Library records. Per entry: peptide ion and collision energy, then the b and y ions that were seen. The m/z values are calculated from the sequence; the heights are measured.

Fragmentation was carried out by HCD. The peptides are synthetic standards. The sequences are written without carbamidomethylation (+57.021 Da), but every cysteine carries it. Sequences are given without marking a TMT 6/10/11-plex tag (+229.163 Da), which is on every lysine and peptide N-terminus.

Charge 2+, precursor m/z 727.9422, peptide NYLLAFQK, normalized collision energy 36
344.213 61.0% <b1>
376.276 44.0% <y1>
504.334 42.0% <y2>
507.276 84.0% <b2>
620.361 100.0% <b3>
651.403 68.0% <y3>
722.440 80.0% <y4>
733.445 77.0% <b4>
804.482 73.0% <b5>
835.524 67.0% <y5>
948.608 38.0% <y6>
951.550 28.0% <b6>
1079.609 16.0% <b7>
1111.671 26.0% <y7>

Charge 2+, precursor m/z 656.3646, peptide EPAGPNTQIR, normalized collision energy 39
175.119 23.0% <y1>
288.203 3.0% <y2>
359.213 84.0% <b1>
416.262 3.0% <y3>
456.266 4.0% <b2>
477.262 4.0% <y9^2>
517.309 3.0% <y4>
527.303 13.0% <b3>
584.324 24.0% <b4>
728.405 6.0% <y6>
785.426 13.0% <y7>
795.420 8.0% <b6>
856.464 9.0% <y8>
896.468 5.0% <b7>
953.516 100.0% <y9>
1024.526 7.0% <b8>

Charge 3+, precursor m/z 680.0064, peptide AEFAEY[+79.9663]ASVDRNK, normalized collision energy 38
301.207 23.0% <b1>
323.714 100.0% <y3^2>
376.276 39.0% <y1>
381.227 25.0% <y4^2>
430.250 40.0% <b2>
430.761 14.0% <y5^2>
474.277 12.0% <y6^2>
490.319 28.0% <y2>
509.796 8.0% <y7^2>
577.318 23.0% <b3>
631.311 18.0% <y8^2>
646.420 7.0% <y3>
648.355 35.0% <b4>
695.832 6.0% <y9^2>
731.350 18.0% <y10^2>
774.850 8.0% <b11^2>
777.398 51.0% <b5>
804.885 22.0% <y11^2>
831.872 6.0% <b12^2>
869.406 13.0% <y12^2>
1020.428 13.0% <b6>
1091.465 8.0% <b7>
1178.497 5.0% <b8>
1392.592 8.0% <b10>

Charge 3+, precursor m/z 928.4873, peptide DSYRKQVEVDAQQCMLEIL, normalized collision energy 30
132.102 12.0% <y1>
245.186 24.0% <y2>
345.197 12.0% <b1>
732.914 16.0% <b8^2>
839.962 100.0% <b10^2>
875.480 20.0% <b11^2>
939.510 32.0% <b12^2>
1003.539 32.0% <b13^2>
1083.554 28.0% <b14^2>
1149.075 44.0% <b15^2>
1205.617 40.0% <b16^2>
1270.138 72.0% <b17^2>

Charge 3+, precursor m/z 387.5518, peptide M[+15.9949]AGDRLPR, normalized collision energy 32
136.589 4.0% <y2^2>
175.119 36.0% <y1>
193.132 2.0% <y3^2>
271.182 87.0% <y4^2>
272.172 40.0% <y2>
328.696 5.0% <y5^2>
357.206 100.0% <y6^2>
377.206 7.0% <b1>
385.256 24.0% <y3>
388.700 11.0% <b5^2>
392.725 55.0% <y7^2>
445.242 4.0% <b6^2>
448.243 4.0% <b2>
505.264 2.0% <b3>
620.291 2.0% <b4>
776.392 1.0% <b5>

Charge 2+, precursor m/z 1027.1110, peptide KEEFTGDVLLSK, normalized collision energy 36
376.276 48.0% <y1>
463.308 71.0% <y2>
575.829 1.0% <b6^2>
576.392 44.0% <y3>
587.428 36.0% <b1>
633.343 53.0% <b7^2>
682.877 34.0% <b8^2>
689.476 30.0% <y4>
716.471 27.0% <b2>
739.419 26.0% <b9^2>
788.544 56.0% <y5>
795.961 8.0% <b10^2>
839.477 2.0% <b11^2>
845.513 31.0% <b3>
903.571 6.0% <y6>
960.593 18.0% <y7>
992.582 18.0% <b4>
1061.640 16.0% <y8>
1093.629 16.0% <b5>
1150.651 7.0% <b6>
1208.709 19.0% <y9>
1265.678 100.0% <b7>
1337.751 13.0% <y10>
1364.746 26.0% <b8>
1466.794 15.0% <y11>
1477.830 30.0% <b9>
1590.914 21.0% <b10>
1677.946 7.0% <b11>

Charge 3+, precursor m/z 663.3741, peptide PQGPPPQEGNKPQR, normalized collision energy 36
175.119 35.0% <y1>
400.230 27.0% <y3>
455.282 18.0% <b2>
464.780 42.0% <y6^2>
512.303 100.0% <b3>
609.356 18.0% <b4>
690.383 28.0% <y10^2>
738.910 54.0% <y11^2>
767.420 55.0% <y12^2>
794.946 36.0% <b11^2>
831.450 23.0% <y13^2>
907.502 52.0% <b13^2>
928.553 26.0% <y6>
1060.562 29.0% <b8>
1117.584 15.0% <b9>
1282.707 45.0% <y9>
1379.759 36.0% <y10>
1533.833 24.0% <y12>

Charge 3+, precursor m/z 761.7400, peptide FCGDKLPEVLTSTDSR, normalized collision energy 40
175.119 24.0% <y1>
262.151 100.0% <y2>
377.178 2.0% <y3>
377.239 9.0% <b1>
478.226 2.0% <y4>
533.791 21.0% <b5^2>
537.269 5.0% <b2>
565.258 3.0% <y5>
590.333 19.0% <b6^2>
594.291 2.0% <b3>
638.860 2.0% <b7^2>
666.305 7.0% <y6>
703.381 35.0% <b8^2>
709.318 32.0% <b4>
752.915 17.0% <b9^2>
779.389 8.0% <y7>
787.951 9.0% <y12^2>
809.457 8.0% <b10^2>
859.981 1.0% <b11^2>
873.975 2.0% <y14^2>
878.458 8.0% <y8>
953.991 3.0% <y15^2>
1007.500 4.0% <y9>
1011.535 4.0% <b14^2>
1055.051 4.0% <b15^2>
1066.576 5.0% <b5>
1104.553 26.0% <y10>
1179.660 3.0% <b6>
1217.637 5.0% <y11>

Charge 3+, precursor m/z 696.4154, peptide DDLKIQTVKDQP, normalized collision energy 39
116.071 10.8% <y1>
244.129 1.4% <y2>
345.197 40.5% <b1>
460.224 100.0% <b2>
465.787 51.3% <b4^2>
522.329 25.7% <b5^2>
573.308 16.2% <b3>
586.358 41.9% <b6^2>
636.882 28.4% <b7^2>
686.416 16.2% <b8^2>
716.414 20.3% <y4>
757.969 4.1% <y9^2>
814.511 14.9% <y10^2>
815.482 12.2% <y5>
872.024 8.1% <y11^2>
916.530 12.2% <y6>
922.558 4.1% <b10^2>
930.566 10.8% <b4>
986.588 2.7% <b11^2>
1043.650 5.4% <b5>
1044.589 9.5% <y7>
1157.673 6.8% <y8>
1171.709 5.4% <b6>
1272.756 2.7% <b7>
1371.825 1.4% <b8>